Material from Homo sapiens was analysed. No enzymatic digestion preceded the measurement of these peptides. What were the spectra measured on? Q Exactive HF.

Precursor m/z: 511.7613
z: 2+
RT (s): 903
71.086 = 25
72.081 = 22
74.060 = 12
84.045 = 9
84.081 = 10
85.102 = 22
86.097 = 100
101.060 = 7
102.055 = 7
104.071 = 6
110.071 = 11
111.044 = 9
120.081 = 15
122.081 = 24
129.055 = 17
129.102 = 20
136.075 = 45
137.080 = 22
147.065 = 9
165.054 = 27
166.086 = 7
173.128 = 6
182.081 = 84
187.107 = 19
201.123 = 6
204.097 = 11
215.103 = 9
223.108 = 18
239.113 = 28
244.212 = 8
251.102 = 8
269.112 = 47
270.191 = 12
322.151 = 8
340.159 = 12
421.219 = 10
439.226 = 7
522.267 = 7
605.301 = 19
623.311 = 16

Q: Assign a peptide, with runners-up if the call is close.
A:
  THTVTTISY (near certain)

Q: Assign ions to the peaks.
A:
182.081: y1
269.112: y2
239.113: b2
340.159: b3
439.226: b4
421.219: b8^2
251.102: y2-18
322.151: b3-18
522.267: b5-18
623.311: b6-18
74.060: a1
173.128: internal-TV-28
201.123: internal-TV
72.081: V immonium
86.097: L/I immonium
110.071: H immonium
136.075: Y immonium

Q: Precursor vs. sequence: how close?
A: Error 0.0 ppm vs. calculated m/z 511.7613.

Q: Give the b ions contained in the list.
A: b2, b3, b4 and b8.

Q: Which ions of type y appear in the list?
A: y1 and y2.